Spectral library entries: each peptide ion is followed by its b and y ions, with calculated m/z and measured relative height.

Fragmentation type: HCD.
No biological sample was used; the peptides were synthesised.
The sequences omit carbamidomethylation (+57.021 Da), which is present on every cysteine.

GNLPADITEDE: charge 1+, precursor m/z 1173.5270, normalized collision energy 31
889.379,100 "y8"
782.404,11 "b8"
681.357,48 "b7"
568.273,38 "b6"
493.178,12 "y4"
453.246,10 "b5"
285.156,43 "b3"
263.087,14 "y2"
172.072,28 "b2"

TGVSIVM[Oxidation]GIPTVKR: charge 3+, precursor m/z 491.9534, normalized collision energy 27
1016.592,4 "y9"
917.524,8 "y8"
770.488,15 "y7"
761.386,7 "b8"
713.467,2 "y6"
704.365,1 "b7"
686.903,20 "y13²⁺"
658.392,22 "y12²⁺"
608.858,90 "y11²⁺"
600.383,100 "y5"
565.342,16 "y10²⁺"
557.329,3 "b6"
508.800,36 "y9²⁺"
503.330,3 "y4"
459.266,14 "y8²⁺"
458.261,2 "b5"
402.282,1 "y3"
385.748,2 "y7²⁺"
345.177,4 "b4"
303.214,2 "y2"
300.695,17 "y5²⁺"
258.145,11 "b3"
175.119,4 "y1"
159.076,21 "b2"

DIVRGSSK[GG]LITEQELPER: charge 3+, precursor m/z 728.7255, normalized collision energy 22
1227.658,6 "y10"
1183.679,15 "b10"
1114.574,28 "y9"
1070.595,18 "b9"
1005.529,4 "b17²⁺"
1001.490,100 "y8"
978.529,2 "y16²⁺"
957.511,9 "b8"
928.995,3 "y15²⁺"
900.442,36 "y7"
892.481,37 "b15²⁺"
850.944,2 "y14²⁺"
835.939,27 "b14²⁺"
771.400,55 "y6"
735.402,2 "y11²⁺"
715.373,11 "b7"
707.388,22 "b12²⁺"
643.341,39 "y5"
642.867,23 "b11²⁺"
628.341,9 "b6"
614.333,5 "y10²⁺"
592.343,61 "b10²⁺"
557.791,6 "y9²⁺"
535.801,39 "b9²⁺"
514.298,25 "y4"
501.249,7 "y8²⁺"
484.288,7 "b4"
479.259,4 "b8²⁺"
401.214,66 "y3"
386.203,3 "y6²⁺"
328.187,3 "b3"
304.162,2 "y2"
229.118,7 "b2"
175.119,8 "y1"

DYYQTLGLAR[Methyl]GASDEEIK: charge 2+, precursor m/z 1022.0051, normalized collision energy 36
1783.813,14 "b16"
1654.771,6 "b15"
1601.849,9 "y15"
1525.728,26 "b14"
1473.791,26 "y14"
1410.701,7 "b13"
1372.743,22 "y13"
1323.669,2 "b12"
1259.659,49 "y12"
1202.638,7 "y11"
1195.611,6 "b10"
1089.553,14 "y10"
1018.516,7 "y9"
964.492,2 "y17²⁺"
954.457,2 "b8"
882.960,7 "y16²⁺"
848.400,15 "y8"
801.428,6 "y15²⁺"
791.378,2 "y7"
784.351,2 "b6"
737.399,5 "y14²⁺"
720.341,8 "y6"
671.267,19 "b5"
633.309,6 "y5"
630.333,2 "y12²⁺"
598.309,2 "b10²⁺"
570.219,9 "b4"
518.282,23 "y4"
442.161,32 "b3"
389.239,11 "y3"
279.098,100 "b2"
260.197,70 "y2"
147.113,72 "y1"

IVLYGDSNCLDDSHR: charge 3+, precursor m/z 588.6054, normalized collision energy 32
1438.565,7 "y12"
1275.502,52 "y11"
1218.480,11 "y10"
1103.453,24 "y9"
1022.461,1 "b9"
1016.421,23 "y8"
902.378,39 "y7"
825.862,5 "y14²⁺"
776.328,47 "y13²⁺"
742.348,45 "y6"
719.786,83 "y12²⁺"
638.255,72 "y11²⁺"
629.264,73 "y5"
609.744,11 "y10²⁺"
552.230,27 "y9²⁺"
514.237,36 "y4"
508.714,8 "y8²⁺"
489.307,1 "b4"
451.693,7 "y7²⁺"
399.210,39 "y3"
326.244,12 "b3"
315.136,1 "y5²⁺"
312.178,12 "y2"
257.622,1 "y4²⁺"
213.160,100 "b2"
200.109,1 "y3²⁺"
175.119,20 "y1"

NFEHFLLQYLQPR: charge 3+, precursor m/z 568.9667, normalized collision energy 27
1192.579,8 "b9"
1029.515,23 "b8"
917.520,7 "y7"
901.457,31 "b7"
804.436,37 "y6"
795.925,2 "y12²⁺"
788.373,54 "b6"
722.391,5 "y11²⁺"
676.378,100 "y5"
675.289,15 "b5"
657.870,2 "y10²⁺"
596.793,6 "b9²⁺"
528.220,4 "b4"
515.261,11 "b8²⁺"
513.314,63 "y4"
459.264,2 "y7²⁺"
451.232,7 "b7²⁺"
402.722,5 "y6²⁺"
400.230,43 "y3"
394.690,6 "b6²⁺"
338.692,6 "y5²⁺"
338.148,2 "b5²⁺"
272.172,31 "y2"
262.119,4 "b2"
257.161,6 "y4²⁺"
175.119,3 "y1"

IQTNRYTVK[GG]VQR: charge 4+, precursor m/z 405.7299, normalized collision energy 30
976.521,2 "b8"
877.453,5 "b7"
844.500,3 "y6"
776.405,1 "b6"
743.452,10 "y5"
689.881,13 "y10²⁺"
644.384,37 "y4"
639.357,19 "y9²⁺"
582.336,7 "y8²⁺"
488.764,2 "b8²⁺"
482.600,1 "b11³⁺"
460.257,3 "y10³⁺"
439.230,2 "b7²⁺"
426.574,1 "y9³⁺"
402.246,100 "y3"
322.696,7 "y4²⁺"
307.174,2 "b5²⁺"
303.178,53 "y2"
242.150,17 "b2"
201.627,2 "y3²⁺"
175.119,28 "y1"

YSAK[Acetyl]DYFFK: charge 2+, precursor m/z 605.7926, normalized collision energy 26
1064.472,3 "b8"
1047.515,71 "y8"
960.483,100 "y7"
917.404,5 "b7"
889.445,44 "y6"
770.336,4 "b6"
719.340,48 "y5"
607.272,9 "b5"
604.313,21 "y4"
524.261,23 "y8²⁺"
492.245,8 "b4"
480.745,39 "y7²⁺"
445.226,12 "y6²⁺"
441.250,18 "y3"
322.140,2 "b3"
294.181,31 "y2"
251.103,41 "b2"
147.113,18 "y1"

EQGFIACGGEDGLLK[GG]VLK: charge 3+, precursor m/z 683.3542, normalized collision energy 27
1473.773,4 "y13"
1402.736,8 "y12"
1242.705,25 "y11"
1221.484,3 "b12"
1185.684,7 "y10"
1128.662,4 "y9"
999.620,23 "y8"
920.393,2 "b9"
895.977,41 "y16²⁺"
884.593,20 "y7"
867.466,11 "y15²⁺"
827.571,3 "y6"
793.932,59 "y14²⁺"
737.390,100 "y13²⁺"
714.487,24 "y5"
701.872,52 "y12²⁺"
646.320,3 "b6"
621.856,13 "y11²⁺"
601.403,20 "y4"
575.282,5 "b5"
500.313,2 "y8²⁺"
462.198,4 "b4"
442.800,2 "y7²⁺"
359.265,12 "y3"
357.747,3 "y5²⁺"
315.130,3 "b3"
260.197,13 "y2"
258.108,12 "b2"
147.113,12 "y1"